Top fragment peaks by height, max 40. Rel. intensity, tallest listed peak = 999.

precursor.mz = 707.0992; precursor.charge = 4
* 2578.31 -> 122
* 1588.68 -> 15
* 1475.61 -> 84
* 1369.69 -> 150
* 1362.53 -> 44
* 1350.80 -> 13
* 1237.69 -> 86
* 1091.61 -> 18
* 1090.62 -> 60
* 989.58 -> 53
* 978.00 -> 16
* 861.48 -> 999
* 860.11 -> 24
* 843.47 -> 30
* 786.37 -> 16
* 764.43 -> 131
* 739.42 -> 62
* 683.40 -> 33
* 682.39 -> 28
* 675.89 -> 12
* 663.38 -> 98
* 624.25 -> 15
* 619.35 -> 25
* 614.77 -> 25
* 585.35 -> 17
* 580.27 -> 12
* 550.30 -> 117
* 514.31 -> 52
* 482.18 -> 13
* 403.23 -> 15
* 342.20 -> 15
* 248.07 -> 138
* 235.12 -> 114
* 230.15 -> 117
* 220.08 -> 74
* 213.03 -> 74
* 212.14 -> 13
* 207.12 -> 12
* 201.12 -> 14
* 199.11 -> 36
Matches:
1. SC[Carbamidomethyl]PHC[Carbamidomethyl]GKEQYDLIFTKPTIFVER (confidence 0.99)
Calculated monoisotopic mass: 2824.3677 Da
Precursor mass error: +0.0 ppm
Organism: Nitrososphaera viennensis
Measured neutral mass: 2824.368 Da
Order not fixed by the main ion series: P3-H4, C5-Y10, V21-R23
Matched peaks: 199.11 (PT internal) | 207.12 (PH-CO internal) | 212.14 (TK-H2O internal) | 220.08 (a2) | 230.15 (TK internal) | 235.12 (PH internal) | 248.07 (b2) | 342.20 (DLI internal) | 403.23 (y3) | 482.18 (b4) | 550.30 (y4) | 580.27 (PHC[Carbamidomethyl]GK internal) | 619.35 (y10++) | 624.25 (b10++) | 663.38 (y5) | 675.89 (y11++) | 764.43 (y6) | 843.47 (y7-H2O) | 860.11 (y21+++) | 861.48 (y7) | 989.58 (y8) | 1090.62 (y9) | 1237.69 (y10) | 1362.53 (b11) | 1369.69 (y22++) | 1475.61 (b12) | 1588.68 (b13) | 2578.31 (y21)

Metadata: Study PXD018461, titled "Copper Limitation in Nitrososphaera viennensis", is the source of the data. Sample: Nitrososphaera viennensis EN76. The sample: strain: EN76; material: cells; treatment: copper limitation (TETA chelator); time: 13 days; extract: TRIzol protein extract. Peptides were generated by digestion with trypsin. For these measurements the instrument was Q Exactive Plus. Note that fragments of known charge are reported as if singly charged.